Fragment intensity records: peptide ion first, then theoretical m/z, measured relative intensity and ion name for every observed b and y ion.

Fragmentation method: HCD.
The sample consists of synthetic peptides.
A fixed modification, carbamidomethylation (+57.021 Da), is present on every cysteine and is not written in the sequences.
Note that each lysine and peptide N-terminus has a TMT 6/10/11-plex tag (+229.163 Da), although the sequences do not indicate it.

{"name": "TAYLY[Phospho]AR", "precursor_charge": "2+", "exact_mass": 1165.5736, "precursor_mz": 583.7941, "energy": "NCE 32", "mz": [175.119,246.156,331.218,402.255,489.186,565.318,602.270,678.402,765.333,836.370,921.432,992.469], "rel": [999,130,569,539,180,719,300,979,509,569,579,509], "ann": ["y1","y2","b1","b2","y3","b3","y4","b4","y5","y6","b5","b6"]}

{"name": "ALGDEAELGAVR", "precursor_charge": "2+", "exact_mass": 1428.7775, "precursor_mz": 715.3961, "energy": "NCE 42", "mz": [175.119,274.187,301.207,345.224,402.246,414.291,471.313,515.330,586.340,644.373,715.382,786.419,844.452,915.462,959.479,1016.501,1028.546,1085.568,1129.585,1156.605], "rel": [999,90,849,60,150,220,100,420,480,40,759,280,310,340,30,110,30,90,90,40], "ann": ["y1","y2","b1","y3","y4","b2","b3","y5","b4","y6","b5","b6","y8","b7","y9","y10","b8","b9","y11","b10"]}

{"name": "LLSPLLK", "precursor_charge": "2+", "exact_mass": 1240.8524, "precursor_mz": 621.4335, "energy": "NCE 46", "mz": [343.254,376.276,456.338,489.360,543.370,602.444,640.423,699.497,753.507,786.529,866.591,899.613], "rel": [999,519,490,360,430,90,20,420,120,160,30,60], "ann": ["b1","y1","b2","y2","b3","y3","b4","y4","b5","y5","b6","y6"]}